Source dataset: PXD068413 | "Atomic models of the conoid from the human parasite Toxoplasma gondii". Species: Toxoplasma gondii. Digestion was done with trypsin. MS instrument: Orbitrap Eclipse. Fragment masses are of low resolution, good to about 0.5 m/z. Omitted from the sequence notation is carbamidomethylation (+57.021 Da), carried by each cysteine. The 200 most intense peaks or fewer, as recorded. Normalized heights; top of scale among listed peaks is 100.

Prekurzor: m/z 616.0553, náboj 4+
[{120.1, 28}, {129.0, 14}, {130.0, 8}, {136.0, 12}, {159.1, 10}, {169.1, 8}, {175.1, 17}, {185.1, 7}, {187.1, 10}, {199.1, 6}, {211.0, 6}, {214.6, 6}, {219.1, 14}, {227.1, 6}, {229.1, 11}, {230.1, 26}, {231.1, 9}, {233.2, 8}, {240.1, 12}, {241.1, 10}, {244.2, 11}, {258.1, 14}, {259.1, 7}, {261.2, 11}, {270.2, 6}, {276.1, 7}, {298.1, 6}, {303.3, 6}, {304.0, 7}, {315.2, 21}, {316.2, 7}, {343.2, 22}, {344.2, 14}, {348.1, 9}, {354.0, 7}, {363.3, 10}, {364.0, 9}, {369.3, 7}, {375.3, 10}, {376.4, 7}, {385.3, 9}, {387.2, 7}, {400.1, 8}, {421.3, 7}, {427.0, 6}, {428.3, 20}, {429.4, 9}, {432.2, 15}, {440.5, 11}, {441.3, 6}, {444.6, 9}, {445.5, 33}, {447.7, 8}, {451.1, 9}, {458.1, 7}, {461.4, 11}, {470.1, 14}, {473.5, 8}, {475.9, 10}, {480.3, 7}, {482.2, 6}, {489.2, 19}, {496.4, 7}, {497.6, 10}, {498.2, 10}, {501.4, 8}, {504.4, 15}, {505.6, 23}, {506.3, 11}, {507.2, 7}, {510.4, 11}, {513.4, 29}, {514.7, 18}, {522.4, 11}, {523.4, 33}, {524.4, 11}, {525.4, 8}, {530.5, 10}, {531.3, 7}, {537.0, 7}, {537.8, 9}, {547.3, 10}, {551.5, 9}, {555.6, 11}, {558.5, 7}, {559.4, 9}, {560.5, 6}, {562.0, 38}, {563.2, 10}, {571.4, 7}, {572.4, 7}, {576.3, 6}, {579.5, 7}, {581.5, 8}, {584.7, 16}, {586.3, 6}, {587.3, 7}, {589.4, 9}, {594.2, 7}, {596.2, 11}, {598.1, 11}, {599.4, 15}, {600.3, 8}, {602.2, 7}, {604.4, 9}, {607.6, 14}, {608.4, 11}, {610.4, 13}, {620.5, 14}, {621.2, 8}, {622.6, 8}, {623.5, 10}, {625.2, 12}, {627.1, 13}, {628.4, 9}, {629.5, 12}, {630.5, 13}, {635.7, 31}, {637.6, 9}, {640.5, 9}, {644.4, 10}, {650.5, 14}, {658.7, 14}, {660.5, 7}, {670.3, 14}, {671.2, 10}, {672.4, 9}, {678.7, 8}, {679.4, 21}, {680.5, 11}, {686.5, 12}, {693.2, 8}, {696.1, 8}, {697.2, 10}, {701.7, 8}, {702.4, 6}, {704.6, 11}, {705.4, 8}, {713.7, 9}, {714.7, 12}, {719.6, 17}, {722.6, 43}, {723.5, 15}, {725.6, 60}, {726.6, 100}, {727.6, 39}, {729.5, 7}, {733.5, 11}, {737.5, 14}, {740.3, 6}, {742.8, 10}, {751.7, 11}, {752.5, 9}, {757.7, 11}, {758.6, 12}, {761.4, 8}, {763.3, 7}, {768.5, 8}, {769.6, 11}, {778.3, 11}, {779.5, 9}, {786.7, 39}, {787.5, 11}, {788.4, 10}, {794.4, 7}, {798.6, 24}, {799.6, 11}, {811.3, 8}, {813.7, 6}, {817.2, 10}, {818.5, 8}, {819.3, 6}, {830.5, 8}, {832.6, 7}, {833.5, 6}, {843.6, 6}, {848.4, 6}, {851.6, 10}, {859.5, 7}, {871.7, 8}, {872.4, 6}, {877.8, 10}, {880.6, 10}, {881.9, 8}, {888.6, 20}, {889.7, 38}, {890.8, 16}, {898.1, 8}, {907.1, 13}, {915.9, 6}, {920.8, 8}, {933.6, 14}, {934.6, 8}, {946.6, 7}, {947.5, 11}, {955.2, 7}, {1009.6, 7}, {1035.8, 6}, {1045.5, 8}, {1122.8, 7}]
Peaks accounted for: y_2+ at 303.3, y_4+ at 513.4, y_5+ at 650.5, y_7+ at 880.6, y_8+ at 1009.6, y_9++ at 562.0, y_10++ at 635.7, y_12++ at 722.6, y_14++ at 786.7, b_3+ at 375.3, b_6+ at 761.4, b_8+ at 947.5, b_13++ at 726.6, a_2+ at 219.1, Imm-F at 120.1
Putative peptide: VFQEQEEGASSFLEETHPLRK
Estimated confidence: 0.99
Modifications: none
Bonds covered: 12 of 20
Protein match: Uncharacterized protein (TGME49_270810, S8EYE7)
Measured neutral mass: 2460.192 Da